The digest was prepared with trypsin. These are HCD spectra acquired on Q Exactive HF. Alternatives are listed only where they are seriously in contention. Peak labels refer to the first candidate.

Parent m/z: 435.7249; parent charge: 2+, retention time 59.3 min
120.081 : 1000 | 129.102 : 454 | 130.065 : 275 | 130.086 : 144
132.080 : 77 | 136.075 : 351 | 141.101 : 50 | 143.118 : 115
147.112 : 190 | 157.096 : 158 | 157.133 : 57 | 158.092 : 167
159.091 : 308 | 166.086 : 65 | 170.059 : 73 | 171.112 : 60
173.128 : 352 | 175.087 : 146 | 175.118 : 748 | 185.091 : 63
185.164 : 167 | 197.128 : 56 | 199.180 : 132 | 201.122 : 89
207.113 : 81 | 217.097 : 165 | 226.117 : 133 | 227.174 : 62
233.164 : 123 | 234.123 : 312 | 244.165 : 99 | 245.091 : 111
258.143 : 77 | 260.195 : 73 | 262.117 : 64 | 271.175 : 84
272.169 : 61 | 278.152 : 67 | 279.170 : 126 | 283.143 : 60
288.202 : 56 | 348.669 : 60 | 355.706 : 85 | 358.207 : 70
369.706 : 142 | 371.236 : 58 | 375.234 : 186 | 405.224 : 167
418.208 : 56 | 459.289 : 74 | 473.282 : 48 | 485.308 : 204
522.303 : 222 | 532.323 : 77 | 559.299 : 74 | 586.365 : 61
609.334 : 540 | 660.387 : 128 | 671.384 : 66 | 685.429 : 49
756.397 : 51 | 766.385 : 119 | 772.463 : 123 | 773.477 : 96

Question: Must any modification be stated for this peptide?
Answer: No, there is none to report.

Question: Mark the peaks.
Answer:
175.118 y1 +R
288.202 y2 +L
375.234 y3 +S
522.303 y4 +F
609.334 y5 +S
756.397 y6 +F
262.117 b2 +NF
158.092 y1-17
271.175 y2-17
358.207 y3-17
245.091 b2-17
234.123 a2
120.081 immonium F

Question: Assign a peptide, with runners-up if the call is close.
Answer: NFSFSLR (99%)

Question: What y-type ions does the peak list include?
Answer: y1, y2, y3, y4, y5 and y6.